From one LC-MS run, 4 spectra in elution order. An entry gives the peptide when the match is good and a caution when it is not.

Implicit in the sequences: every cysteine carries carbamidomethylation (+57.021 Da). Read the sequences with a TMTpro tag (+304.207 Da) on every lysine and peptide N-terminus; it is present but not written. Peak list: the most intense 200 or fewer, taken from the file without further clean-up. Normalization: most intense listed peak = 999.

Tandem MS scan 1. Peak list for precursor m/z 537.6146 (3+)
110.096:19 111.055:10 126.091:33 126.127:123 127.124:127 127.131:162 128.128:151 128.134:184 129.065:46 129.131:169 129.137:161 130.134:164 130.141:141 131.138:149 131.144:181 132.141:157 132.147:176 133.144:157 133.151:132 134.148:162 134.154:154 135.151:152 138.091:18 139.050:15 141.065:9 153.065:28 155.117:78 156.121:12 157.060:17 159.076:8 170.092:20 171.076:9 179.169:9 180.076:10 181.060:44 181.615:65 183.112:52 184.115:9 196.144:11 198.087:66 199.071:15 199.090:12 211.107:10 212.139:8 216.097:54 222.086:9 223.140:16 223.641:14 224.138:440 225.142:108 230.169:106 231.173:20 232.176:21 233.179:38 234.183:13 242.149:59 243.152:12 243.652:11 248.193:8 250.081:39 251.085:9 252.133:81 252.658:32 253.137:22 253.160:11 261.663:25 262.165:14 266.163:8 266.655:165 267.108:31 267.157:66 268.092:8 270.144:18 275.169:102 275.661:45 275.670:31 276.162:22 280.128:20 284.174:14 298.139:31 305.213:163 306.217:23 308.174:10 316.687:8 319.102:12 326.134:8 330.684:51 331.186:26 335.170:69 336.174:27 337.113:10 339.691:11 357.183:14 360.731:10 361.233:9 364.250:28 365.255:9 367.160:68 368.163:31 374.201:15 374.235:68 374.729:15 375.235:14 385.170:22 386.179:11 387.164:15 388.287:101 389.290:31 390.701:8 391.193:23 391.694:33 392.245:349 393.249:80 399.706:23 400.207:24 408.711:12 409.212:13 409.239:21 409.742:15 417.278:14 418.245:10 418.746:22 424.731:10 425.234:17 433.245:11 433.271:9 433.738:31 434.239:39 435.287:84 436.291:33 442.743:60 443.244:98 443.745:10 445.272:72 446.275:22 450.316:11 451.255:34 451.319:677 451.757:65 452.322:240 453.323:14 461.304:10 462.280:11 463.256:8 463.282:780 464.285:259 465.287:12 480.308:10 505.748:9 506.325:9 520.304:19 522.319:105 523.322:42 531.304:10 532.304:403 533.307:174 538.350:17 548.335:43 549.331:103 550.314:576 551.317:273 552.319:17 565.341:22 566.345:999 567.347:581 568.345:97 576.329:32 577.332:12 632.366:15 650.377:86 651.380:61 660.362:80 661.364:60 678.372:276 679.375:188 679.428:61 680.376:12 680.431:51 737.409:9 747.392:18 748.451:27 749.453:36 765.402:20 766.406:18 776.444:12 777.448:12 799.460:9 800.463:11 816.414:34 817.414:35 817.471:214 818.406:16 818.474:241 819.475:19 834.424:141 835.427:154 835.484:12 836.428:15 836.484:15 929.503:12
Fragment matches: 126.127: reporter, 127.124: reporter, 127.131: reporter, 128.128: reporter, 128.134: reporter, 129.131: reporter, 129.137: reporter, 130.134: reporter, 130.141: reporter, 131.138: reporter, 131.144: reporter, 132.141: reporter, 132.147: reporter, 133.144: reporter, 133.151: reporter, 134.148: reporter, 134.154: reporter, 135.151: reporter, 141.065: AS-H2O internal, 159.076: AS internal, 198.087: SQ-H2O internal, 199.090: SQ-H2O internal isotope, 216.097: SQ internal, 305.213: tag ion, 306.217: tag ion isotope, 364.250: a1, 365.255: a1 isotope, 374.729: y4-H3PO4++, 375.235: y4-H3PO4++ isotope, 392.245: b1, 393.249: b1 isotope, 418.245: y5-H3PO4++, 435.287: a2, 436.291: a2 isotope, 445.272: b2-H2O, 446.275: b2-H2O isotope, 451.319: y1, 452.322: y1 isotope, 453.323: y1 2nd isotope, 463.282: b2, 464.285: b2 isotope, 465.287: b2 2nd isotope, 522.319: a3, 523.322: a3 isotope, 532.304: b3-H2O, 533.307: b3-H2O isotope, 548.335: y2-H2O, 550.314: b3, 551.317: b3 isotope, 552.319: b3 2nd isotope, 566.345: y2, 567.347: y2 isotope, 568.345: y2 2nd isotope, 650.377: a4, 651.380: a4 isotope, 660.362: b4-H2O, 661.364: b4-H2O isotope, 678.372: b4, 679.375: b4 isotope, 679.428: y3, 680.376: b4 2nd isotope, 680.431: y3 isotope, 737.409: a5, 747.392: b5-H2O, 748.451: y4-H3PO4, 765.402: b5, 766.406: b5 isotope, 834.424: b6-H3PO4, 835.484: y5-H3PO4
Best hit: SASQSS[Phospho]LDK
ID confidence: 90%
Competing matches: SASQS[Phospho]SLDK - 5%
Protein match: C-Jun-amino-terminal kinase-interacting protein 4 (SPAG9, O60271) | Residues: 728-736 | Organism: Homo sapiens

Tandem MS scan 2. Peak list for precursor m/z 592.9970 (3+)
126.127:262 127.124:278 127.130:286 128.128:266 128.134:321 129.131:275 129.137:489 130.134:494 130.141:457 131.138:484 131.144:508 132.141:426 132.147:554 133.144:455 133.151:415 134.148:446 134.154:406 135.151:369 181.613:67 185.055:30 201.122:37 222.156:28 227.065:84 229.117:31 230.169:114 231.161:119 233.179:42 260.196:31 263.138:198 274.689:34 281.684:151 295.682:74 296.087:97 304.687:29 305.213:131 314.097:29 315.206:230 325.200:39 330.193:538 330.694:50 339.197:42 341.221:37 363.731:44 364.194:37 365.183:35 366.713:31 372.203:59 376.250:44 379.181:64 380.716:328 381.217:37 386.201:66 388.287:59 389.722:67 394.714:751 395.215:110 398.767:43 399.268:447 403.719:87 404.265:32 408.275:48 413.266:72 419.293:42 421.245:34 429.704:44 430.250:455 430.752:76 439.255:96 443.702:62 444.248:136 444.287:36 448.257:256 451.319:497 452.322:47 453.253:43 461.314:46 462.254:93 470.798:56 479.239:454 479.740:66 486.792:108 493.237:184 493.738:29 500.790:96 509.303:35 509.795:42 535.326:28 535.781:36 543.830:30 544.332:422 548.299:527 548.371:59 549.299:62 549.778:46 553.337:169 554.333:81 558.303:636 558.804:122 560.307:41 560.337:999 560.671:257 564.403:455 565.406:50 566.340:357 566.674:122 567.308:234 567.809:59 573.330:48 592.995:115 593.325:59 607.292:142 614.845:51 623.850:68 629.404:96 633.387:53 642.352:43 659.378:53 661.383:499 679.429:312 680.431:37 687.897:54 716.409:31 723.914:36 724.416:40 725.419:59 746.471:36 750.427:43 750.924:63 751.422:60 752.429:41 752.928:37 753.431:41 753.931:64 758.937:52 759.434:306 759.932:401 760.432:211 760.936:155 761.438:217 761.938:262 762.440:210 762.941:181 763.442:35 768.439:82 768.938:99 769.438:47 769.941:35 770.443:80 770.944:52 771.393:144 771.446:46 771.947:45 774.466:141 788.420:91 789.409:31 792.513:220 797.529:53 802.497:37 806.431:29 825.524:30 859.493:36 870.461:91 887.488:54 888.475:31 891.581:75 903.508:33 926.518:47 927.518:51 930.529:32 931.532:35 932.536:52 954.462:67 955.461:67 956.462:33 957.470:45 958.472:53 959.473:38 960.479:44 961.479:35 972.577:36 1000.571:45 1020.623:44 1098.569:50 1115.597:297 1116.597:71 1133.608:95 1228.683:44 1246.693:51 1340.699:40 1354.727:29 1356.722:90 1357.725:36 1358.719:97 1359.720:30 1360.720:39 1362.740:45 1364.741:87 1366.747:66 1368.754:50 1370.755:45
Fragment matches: 126.127: reporter, 127.124: reporter, 127.130: reporter, 128.128: reporter, 128.134: reporter, 129.131: reporter, 129.137: reporter, 130.134: reporter, 130.141: reporter, 131.138: reporter, 131.144: reporter, 132.141: reporter, 132.147: reporter, 133.144: reporter, 133.151: reporter, 134.148: reporter, 134.154: reporter, 135.151: reporter, 231.161: b1++, 295.682: b2++, 305.213: tag ion, 330.193: b3-H3PO4++, 330.694: b3-H3PO4++ isotope, 379.181: b3++, 394.714: b4-H3PO4++, 395.215: b4-H3PO4++ isotope, 443.702: b4++, 444.248: b5-H3PO4++, 451.319: y1, 452.322: y1 isotope, 461.314: b1, 493.237: b5++, 493.738: b5++ isotope, 500.790: b6-H3PO4++, 549.778: b6++, 558.303: b7-H3PO4++, 558.804: b7-H3PO4++ isotope, 560.337: precursor-H3PO4+++, 560.671: precursor-H3PO4+++ isotope, 564.403: y2, 565.406: y2 isotope, 573.330: b2-NH3, 592.995: precursor+++, 593.325: precursor+++ isotope, 607.292: b7++, 614.845: b8-H3PO4++, 659.378: b3-H3PO4, 679.429: y3, 680.431: y3 isotope, 788.420: b4-H3PO4, 792.513: y4, 887.488: b5-H3PO4, 891.581: y5, 1000.571: b6-H3PO4, 1020.623: y6, 1115.597: b7-H3PO4, 1116.597: b7-H3PO4 isotope, 1228.683: b8-H3PO4
Best hit: RES[Phospho]EVLDLK
ID confidence: 99%
Competing matches: n/a
Protein match: Pericentrin (PCNT, O95613) | Residues: 1651-1659 | Organism: Homo sapiens

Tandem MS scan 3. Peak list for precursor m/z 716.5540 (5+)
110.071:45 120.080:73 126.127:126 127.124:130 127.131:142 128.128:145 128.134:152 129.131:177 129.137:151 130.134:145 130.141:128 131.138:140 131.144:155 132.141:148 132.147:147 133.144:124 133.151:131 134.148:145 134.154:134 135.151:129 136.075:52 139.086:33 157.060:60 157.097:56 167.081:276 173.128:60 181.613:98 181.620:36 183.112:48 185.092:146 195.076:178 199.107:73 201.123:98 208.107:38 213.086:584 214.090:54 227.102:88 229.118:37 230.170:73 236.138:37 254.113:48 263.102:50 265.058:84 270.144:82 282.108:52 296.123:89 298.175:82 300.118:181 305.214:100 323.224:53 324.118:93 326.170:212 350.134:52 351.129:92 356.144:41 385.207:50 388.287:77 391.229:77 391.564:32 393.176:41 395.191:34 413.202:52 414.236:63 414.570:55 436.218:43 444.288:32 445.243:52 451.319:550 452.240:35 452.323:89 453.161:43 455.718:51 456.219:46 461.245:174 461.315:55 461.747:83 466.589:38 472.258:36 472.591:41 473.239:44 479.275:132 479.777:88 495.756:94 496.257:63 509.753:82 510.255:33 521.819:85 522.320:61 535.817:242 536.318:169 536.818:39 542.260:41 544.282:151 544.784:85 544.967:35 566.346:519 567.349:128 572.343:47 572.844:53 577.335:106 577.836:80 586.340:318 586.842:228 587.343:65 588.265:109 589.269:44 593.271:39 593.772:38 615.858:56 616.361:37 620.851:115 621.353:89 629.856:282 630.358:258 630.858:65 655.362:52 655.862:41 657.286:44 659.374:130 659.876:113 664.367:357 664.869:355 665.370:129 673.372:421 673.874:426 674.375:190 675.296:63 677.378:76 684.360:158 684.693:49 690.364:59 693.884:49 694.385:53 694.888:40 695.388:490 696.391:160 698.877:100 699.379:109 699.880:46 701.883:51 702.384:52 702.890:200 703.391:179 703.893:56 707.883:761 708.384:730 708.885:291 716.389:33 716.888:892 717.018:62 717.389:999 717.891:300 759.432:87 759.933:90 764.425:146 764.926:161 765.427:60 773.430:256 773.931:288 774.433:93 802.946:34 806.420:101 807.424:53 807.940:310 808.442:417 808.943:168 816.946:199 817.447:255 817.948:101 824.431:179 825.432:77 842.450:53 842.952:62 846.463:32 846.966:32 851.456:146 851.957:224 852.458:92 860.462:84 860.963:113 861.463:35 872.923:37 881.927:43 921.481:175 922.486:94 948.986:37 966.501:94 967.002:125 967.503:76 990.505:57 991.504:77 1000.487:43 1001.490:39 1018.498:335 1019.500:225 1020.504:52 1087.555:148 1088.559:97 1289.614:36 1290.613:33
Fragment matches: 120.080: imm F, 126.127: reporter, 127.124: reporter, 127.131: reporter, 128.128: reporter, 128.134: reporter, 129.131: reporter, 129.137: reporter, 130.134: reporter, 130.141: reporter, 131.138: reporter, 131.144: reporter, 132.141: reporter, 132.147: reporter, 133.144: reporter, 133.151: reporter, 134.148: reporter, 134.154: reporter, 135.151: reporter, 157.097: PS-CO internal, 167.081: PS-H2O internal, 173.128: SL-CO internal, 183.112: SL-H2O internal, 185.092: PS internal, 199.107: PE-CO internal, 201.123: SL internal, 213.086: PD internal, 214.090: PD internal isotope, 227.102: PE internal, 229.118: DI internal, 263.102: FD internal, 265.058: PS[Phospho] internal, 282.108: SPD-H2O internal, 300.118: SPD internal, 305.214: tag ion, 326.170: PDI internal, 350.134: FDS internal, 356.144: PEE internal, 385.207: LSSP internal, 413.202: SPDI internal, 451.319: y1, 452.240: y5-H2O++, 452.323: y1 isotope, 461.245: y5++, 461.315: b1, 461.747: y5++ isotope, 473.239: PDIF internal, 479.275: b6++, 479.777: b6++ isotope, 495.756: y6-H3PO4++, 496.257: y6-H3PO4++ isotope, 535.817: b7++, 536.318: b7++ isotope, 536.818: b7++ 2nd isotope, 544.282: y7-H3PO4++, 544.784: y7-H3PO4++ isotope, 566.346: y2, 567.349: y2 isotope, 577.335: b8-H2O++, 577.836: b8-H2O++ isotope, 586.340: b8++, 586.842: b8++ isotope, 587.343: b8++ 2nd isotope, 588.265: PDIFD internal, 589.269: PDIFD internal isotope, 593.271: y7++, 593.772: y7++ isotope, 620.851: b9-H2O++, 621.353: b9-H2O++ isotope, 629.856: b9++, 630.358: b9++ isotope, 630.858: b9++ 2nd isotope, 664.367: b10-H2O++, 664.869: b10-H2O++ isotope, 665.370: b10-H2O++ 2nd isotope, 673.372: b10++, 673.874: b10++ isotope, 674.375: b10++ 2nd isotope, 675.296: PDIFDS internal, 677.378: y3-H2O, 695.388: y3, 696.391: y3 isotope, 707.883: b11-H2O++, 708.384: b11-H2O++ isotope, 708.885: b11-H2O++ 2nd isotope, 764.425: b12-H2O++, 764.926: b12-H2O++ isotope, 765.427: b12-H2O++ 2nd isotope, 773.430: b12++, 773.931: b12++ isotope, 774.433: b12++ 2nd isotope, 806.420: y4-H2O, 807.424: y4-H2O isotope, 807.940: b13-H2O++, 808.442: b13-H2O++ isotope, 808.943: b13-H2O++ 2nd isotope, 816.946: b13++, 817.447: b13++ isotope, 817.948: b13++ 2nd isotope, 824.431: y4, 825.432: y4 isotope, 851.456: b14-H2O++, 851.957: b14-H2O++ isotope, 852.458: b14-H2O++ 2nd isotope, 860.462: b14++, 860.963: b14++ isotope, 861.463: b14++ 2nd isotope, 921.481: y5, 922.486: y5 isotope, 966.501: b16++, 967.002: b16++ isotope, 967.503: b16++ 2nd isotope, 990.505: y6-H3PO4, 1087.555: y7-H3PO4, 1088.559: y7-H3PO4 isotope, 1289.614: y9-H3PO4, 1290.613: y9-H3PO4 isotope
Best hit: RPPSQSLTSSSLSSPDIFDSPS[Phospho]PEEDK
ID confidence: 98%
Competing matches: n/a
Protein match: SH3 domain-containing kinase-binding protein 1 (SH3KBP1, Q96B97) | Residues: 490-516 | Organism: Homo sapiens

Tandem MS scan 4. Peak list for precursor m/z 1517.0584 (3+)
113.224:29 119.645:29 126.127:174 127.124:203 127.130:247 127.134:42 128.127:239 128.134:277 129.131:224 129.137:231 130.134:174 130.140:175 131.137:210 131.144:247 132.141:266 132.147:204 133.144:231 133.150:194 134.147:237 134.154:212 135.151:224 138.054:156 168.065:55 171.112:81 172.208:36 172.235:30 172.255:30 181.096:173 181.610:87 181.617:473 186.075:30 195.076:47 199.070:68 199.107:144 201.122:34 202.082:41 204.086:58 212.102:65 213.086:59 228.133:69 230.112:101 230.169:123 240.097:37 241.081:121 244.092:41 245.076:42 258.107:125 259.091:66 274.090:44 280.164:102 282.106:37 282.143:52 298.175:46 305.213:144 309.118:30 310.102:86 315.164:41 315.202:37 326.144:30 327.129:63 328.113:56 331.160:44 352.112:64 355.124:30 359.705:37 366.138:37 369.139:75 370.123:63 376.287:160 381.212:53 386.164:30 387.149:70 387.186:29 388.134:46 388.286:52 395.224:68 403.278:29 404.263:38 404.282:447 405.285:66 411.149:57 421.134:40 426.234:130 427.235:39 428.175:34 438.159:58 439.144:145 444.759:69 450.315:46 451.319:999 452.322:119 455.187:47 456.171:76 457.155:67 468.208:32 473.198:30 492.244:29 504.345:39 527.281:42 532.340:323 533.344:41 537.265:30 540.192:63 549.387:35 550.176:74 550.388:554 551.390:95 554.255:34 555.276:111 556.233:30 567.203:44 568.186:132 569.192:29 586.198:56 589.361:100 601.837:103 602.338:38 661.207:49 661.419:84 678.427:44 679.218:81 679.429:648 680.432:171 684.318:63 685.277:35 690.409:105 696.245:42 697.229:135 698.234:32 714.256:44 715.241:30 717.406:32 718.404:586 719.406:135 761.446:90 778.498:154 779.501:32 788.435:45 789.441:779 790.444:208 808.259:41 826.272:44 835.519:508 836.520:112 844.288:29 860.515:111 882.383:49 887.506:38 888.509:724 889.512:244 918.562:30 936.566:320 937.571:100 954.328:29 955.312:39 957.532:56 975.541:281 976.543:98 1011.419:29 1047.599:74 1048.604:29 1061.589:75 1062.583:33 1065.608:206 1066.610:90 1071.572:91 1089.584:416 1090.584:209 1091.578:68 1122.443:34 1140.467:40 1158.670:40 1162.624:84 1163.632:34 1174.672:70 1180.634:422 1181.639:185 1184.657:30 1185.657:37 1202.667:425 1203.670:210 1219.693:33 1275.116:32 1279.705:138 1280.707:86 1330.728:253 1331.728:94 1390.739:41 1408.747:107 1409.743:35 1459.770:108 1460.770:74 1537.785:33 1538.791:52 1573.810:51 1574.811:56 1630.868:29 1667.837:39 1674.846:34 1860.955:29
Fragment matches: 126.127: reporter, 127.124: reporter, 127.130: reporter, 127.134: reporter, 128.127: reporter, 128.134: reporter, 129.131: reporter, 129.137: reporter, 130.134: reporter, 130.140: reporter, 131.137: reporter, 131.144: reporter, 132.141: reporter, 132.147: reporter, 133.144: reporter, 133.150: reporter, 134.147: reporter, 134.154: reporter, 135.151: reporter, 171.112: AV internal, 181.096: PT-H2O internal, 199.107: PT internal, 201.122: TV internal, 202.082: SN internal, 212.102: TQ-H2O internal, 228.133: NI internal, 230.112: TQ internal, 240.097: QE-H2O internal, 241.081: EE-H2O internal, 244.092: EN internal, 245.076: DE internal, 258.107: QE internal, 259.091: EE internal, 280.164: PTV-H2O internal, 298.175: PTV internal, 305.213: tag ion, 315.164: SNI internal, 369.139: QEE-H2O internal, 370.123: EEE-H2O internal, 376.287: a1, 386.164: QGEA internal, 387.149: QEE internal, 387.186: EAVS internal, 388.134: EEE internal, 404.282: b1, 405.285: b1 isotope, 426.234: PTVQ internal, 427.235: PTVQ internal isotope, 451.319: y1, 452.322: y1 isotope, 473.198: QENT internal, 504.345: a2, 532.340: b2, 533.344: b2 isotope, 550.388: y2, 551.390: y2 isotope, 555.276: PTVQE internal, 589.361: b3, 661.419: y3-H2O, 679.429: y3, 680.432: y3 isotope, 684.318: PTVQEE internal, 690.409: a4, 718.404: b4, 719.406: b4 isotope, 761.446: a5, 778.498: y4, 779.501: y4 isotope, 789.441: b5, 790.444: b5 isotope, 835.519: y5, 836.520: y5 isotope, 860.515: a6, 888.509: b6, 889.512: b6 isotope, 918.562: y6-H2O, 936.566: y6, 937.571: y6 isotope, 957.532: b7-H2O, 975.541: b7, 976.543: b7 isotope, 1047.599: y7-H2O, 1048.604: y7-H2O isotope, 1061.589: a8, 1062.583: a8 isotope, 1065.608: y7, 1066.610: y7 isotope, 1071.572: b8-H2O, 1089.584: b8, 1090.584: b8 isotope, 1091.578: b8 2nd isotope, 1162.624: y8-H2O, 1163.632: y8-H2O isotope, 1174.672: a9, 1180.634: y8, 1181.639: y8 isotope, 1184.657: b9-H2O, 1185.657: b9-H2O isotope, 1202.667: b9, 1203.670: b9 isotope, 1279.705: y9, 1280.707: y9 isotope, 1330.728: b10, 1331.728: b10 isotope, 1390.739: y10-H2O, 1408.747: y10, 1409.743: y10 isotope, 1459.770: b11, 1460.770: b11 isotope, 1537.785: y11, 1538.791: y11 isotope, 1573.810: b12, 1574.811: b12 isotope, 1674.846: b13
Best hit: VQGEAVSNIQENTQT[Phospho]PTVQEESEEEEVDETGVEVK
ID confidence: 55%
Competing matches: VQGEAVSNIQENTQTPTVQEES[Phospho]EEEEVDETGVEVK - 25%; VQGEAVSNIQENTQTPT[Phospho]VQEESEEEEVDETGVEVK - 10%; VQGEAVSNIQENT[Phospho]QTPTVQEESEEEEVDETGVEVK - 10%
Protein match: Nascent polypeptide-associated complex subunit alpha (NACA, Q13765) | Residues: 145-179 | Organism: Homo sapiens

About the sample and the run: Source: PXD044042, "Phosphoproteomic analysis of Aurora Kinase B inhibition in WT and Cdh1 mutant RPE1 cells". organism=Homo sapiens. The study asks how inhibition of Aurora kinase B with barasertib changes protein phosphorylation in wild-type and Cdh1 mutant RPE1 cells. Conditions were multiplexed with TMT16 labelling, and phosphopeptides were enriched and analysed; both runs hold the pooled labelled mix. Sample conditions: strain: RPE1; material: cells; tmt mix: wild type and Cdh1 mutant, barasertib and untreated. The digesting enzyme was trypsin. Spectra from Orbitrap Eclipse, fragmentation method HCD.